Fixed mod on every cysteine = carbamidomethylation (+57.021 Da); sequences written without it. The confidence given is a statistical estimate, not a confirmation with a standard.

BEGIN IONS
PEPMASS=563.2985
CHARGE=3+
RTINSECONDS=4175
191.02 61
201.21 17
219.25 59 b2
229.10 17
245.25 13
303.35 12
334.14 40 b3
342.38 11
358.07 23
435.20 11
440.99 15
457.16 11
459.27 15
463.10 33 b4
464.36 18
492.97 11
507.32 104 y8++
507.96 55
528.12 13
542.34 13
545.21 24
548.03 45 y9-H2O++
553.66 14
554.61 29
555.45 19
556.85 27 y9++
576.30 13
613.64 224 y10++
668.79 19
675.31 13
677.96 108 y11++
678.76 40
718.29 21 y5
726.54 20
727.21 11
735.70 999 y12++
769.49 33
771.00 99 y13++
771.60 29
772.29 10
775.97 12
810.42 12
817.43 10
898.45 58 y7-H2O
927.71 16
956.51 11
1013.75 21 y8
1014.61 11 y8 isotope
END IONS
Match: FADELVPVVYHDRK (secure)
Modifications: none
Molecular formula: C78H118N20O22
Theoretical neutral mass: 1686.8730 Da
Matched intensity: 74%
Bond coverage: 7 of 13
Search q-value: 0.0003
From protein: acetyl-CoA C-acyltransferase (HNR31_001949, A0A7V9Z701)
Location: 202-215
Organism: Thermaerobacillus caldiproteolyticus
Stretches of unproven order: P7-V9, Y10-K14

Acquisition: The material is from Thermaerobacillus caldiproteolyticus. Sample conditions: strain: 1A02591; material: culture supernatant (secretome); medium: casein medium (0.3% casein, 0.2% yeast extract, artificial seawater, pH 7.5); time: 12 h growth at 55°C; extract: TCA/acetone precipitated proteins, trypsin digest; genome: JAEILW000000000. Proteins were cut into peptides with trypsin. The instrument was LTQ Orbitrap Elite, and the fragmentation method was CID. The fragment scans are low resolution (about ±0.5 m/z).